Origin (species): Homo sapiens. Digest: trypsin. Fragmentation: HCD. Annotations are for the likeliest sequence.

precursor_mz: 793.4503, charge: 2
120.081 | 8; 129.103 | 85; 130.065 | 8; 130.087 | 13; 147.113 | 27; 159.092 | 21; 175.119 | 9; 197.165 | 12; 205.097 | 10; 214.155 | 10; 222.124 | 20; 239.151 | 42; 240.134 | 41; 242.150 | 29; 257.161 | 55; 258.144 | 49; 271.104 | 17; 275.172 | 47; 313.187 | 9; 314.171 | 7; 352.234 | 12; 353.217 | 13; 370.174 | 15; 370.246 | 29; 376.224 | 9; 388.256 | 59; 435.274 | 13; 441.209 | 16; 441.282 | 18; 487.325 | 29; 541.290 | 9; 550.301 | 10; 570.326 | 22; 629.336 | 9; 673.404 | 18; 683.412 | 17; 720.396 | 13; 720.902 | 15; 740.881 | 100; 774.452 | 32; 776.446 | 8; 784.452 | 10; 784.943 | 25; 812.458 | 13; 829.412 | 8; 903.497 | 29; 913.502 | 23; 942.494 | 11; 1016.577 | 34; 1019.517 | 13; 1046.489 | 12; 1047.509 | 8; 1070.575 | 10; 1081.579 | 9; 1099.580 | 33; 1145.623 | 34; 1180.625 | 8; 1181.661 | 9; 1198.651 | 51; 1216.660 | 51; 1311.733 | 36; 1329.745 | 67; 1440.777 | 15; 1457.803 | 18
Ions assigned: y1 147.113; y2 275.172; y3 388.256; y4 487.325; y5 673.404; y6 774.452; y7 903.497; y8 1016.577; y9 1145.623; y10 1216.660; y11 1329.745; y12 1457.803; b2 257.161; b3 370.246; b4 441.282; b5 570.326; b6 683.412; b7 812.458; b8 913.502; b9 1099.580; b10 1198.651; b11 1311.733; b12 2+ 720.396; y1-H2O 129.103; y1-NH3 130.087; y2-NH3 258.144; y12-NH3 1440.777; b2-H2O 239.151; b2-NH3 240.134; b3-H2O 352.234; b3-NH3 353.217; b9-H2O 1081.579; b9-H2O 2+ 541.290; precursor-H2O 2+ 784.452; precursor-NH3 2+ 784.943; int QL-CO 214.155; int QL 242.150; int QLA 313.187; int LAE 314.171; imm(W) 159.092; b12 2+ isotope 720.902
Peptide call: KQLAELETWVIQK, 0.99
Elemental formula: C73H120N18O21
Monoisotopic mass: 1584.8875 Da
Matched intensity: 77%
Organism: Homo sapiens
Observed mass: 1584.886 Da